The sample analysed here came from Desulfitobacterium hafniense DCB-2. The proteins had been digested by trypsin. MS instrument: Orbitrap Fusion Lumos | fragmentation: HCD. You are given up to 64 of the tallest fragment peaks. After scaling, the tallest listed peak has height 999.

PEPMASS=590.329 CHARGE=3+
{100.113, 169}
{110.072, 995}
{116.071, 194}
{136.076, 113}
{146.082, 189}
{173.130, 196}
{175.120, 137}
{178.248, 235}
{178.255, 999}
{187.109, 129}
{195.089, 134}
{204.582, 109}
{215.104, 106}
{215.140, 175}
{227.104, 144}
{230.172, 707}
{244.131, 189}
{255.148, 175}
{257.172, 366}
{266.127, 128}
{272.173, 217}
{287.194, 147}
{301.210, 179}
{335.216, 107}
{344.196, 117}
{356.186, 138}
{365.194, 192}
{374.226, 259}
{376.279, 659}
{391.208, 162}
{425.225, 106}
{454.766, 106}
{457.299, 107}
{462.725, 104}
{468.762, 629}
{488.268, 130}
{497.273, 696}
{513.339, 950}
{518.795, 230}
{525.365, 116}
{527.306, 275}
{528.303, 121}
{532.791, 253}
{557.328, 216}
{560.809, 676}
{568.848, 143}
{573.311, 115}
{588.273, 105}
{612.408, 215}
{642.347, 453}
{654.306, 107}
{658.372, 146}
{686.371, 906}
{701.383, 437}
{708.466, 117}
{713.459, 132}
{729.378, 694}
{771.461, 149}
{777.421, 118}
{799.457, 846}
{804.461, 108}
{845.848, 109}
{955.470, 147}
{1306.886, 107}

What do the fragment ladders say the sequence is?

A precursor at m/z 590.329 with charge 3+ means a neutral mass of 1767.965 Da.

y series from the C-terminal end, starting value H2O + H+ (19.018):
y1 376.279: +357.261 = K(+229.16)
y2 513.339: +137.060 = H
y3 612.408: +99.069 = V
y4 713.459: +101.051 = T
Gap from the last y ion to MH+: 1055.51 = an unread stretch

b ions read from the N-terminal end; the starting point is a proton (1.007):
b1 287.194: +286.187 = G with the terminal +229.16
b2 374.226: +87.032 = S
b4 528.303: +154.077 = a gap consistent with G + P
b5 642.347: +114.044 = N
b6 729.378: +87.031 = S
b8 955.470: +226.092 = a gap consistent with E + P

Between the cleavages of b 955.470 and y 713.459, by the precursor mass: 101.05 = T

Combined: [TMT6plex]-GS(154.077 Da)NS(226.092 Da)TTVHK[TMT6plex]. These steps give only the mass of each gap.

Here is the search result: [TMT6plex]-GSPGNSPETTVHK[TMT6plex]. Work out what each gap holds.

154.077 = PG (calculated 154.074)
226.092 = PE (calculated 226.095)
Its calculated mass is 1767.952 Da, and the precursor gives 1767.965.

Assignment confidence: 99%
Marked peaks: 110.07: imm. H, 230.17: cleaved tag, 257.17: y2 2+, 287.19: b1, 374.23: b2, 376.28: y1, 513.34: y2, 528.30: b4, 612.41: y3, 642.35: b5, 701.38: a6, 713.46: y4, 729.38: b6, 955.47: b8